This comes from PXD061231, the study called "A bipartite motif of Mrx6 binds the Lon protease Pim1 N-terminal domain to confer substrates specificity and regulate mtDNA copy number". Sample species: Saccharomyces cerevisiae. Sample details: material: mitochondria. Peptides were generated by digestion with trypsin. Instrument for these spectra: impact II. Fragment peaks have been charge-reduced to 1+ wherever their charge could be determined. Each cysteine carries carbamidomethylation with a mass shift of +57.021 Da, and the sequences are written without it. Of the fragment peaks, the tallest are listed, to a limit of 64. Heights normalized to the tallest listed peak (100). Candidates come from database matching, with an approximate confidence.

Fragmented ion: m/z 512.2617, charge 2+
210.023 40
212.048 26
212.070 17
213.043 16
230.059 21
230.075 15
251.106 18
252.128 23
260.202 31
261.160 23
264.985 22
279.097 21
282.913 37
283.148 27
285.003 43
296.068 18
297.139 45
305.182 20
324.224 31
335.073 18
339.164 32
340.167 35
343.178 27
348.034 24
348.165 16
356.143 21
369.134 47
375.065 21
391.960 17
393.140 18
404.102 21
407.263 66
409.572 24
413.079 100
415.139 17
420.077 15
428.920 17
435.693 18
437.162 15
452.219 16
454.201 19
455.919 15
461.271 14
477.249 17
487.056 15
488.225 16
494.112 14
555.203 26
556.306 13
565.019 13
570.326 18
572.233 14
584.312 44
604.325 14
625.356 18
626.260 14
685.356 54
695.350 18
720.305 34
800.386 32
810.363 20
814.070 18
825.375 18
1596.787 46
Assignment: [Gln->pyro-Glu]-QLNDYFLK
Estimated confidence: good
Not ruled out: n/a
Modified residues: cyclisation to pyroglutamate on the N-terminus | Theoretical neutral mass: 1022.5073 Da | Precursor mass error: +1.5 ppm | Matched intensity: 16% | Protein match: Small ribosomal subunit protein uS9m (MRPS9, P38120) | Protein positions: 182-189 | Order not shown by the fragments: Q1-N3, L7-K8
What each peak is: 260.202: y2; 339.164: b3; 343.178: y5 2+; 407.263: y3; 437.162: b4-NH3; 454.201: b4; 570.326: y4; 685.356: y5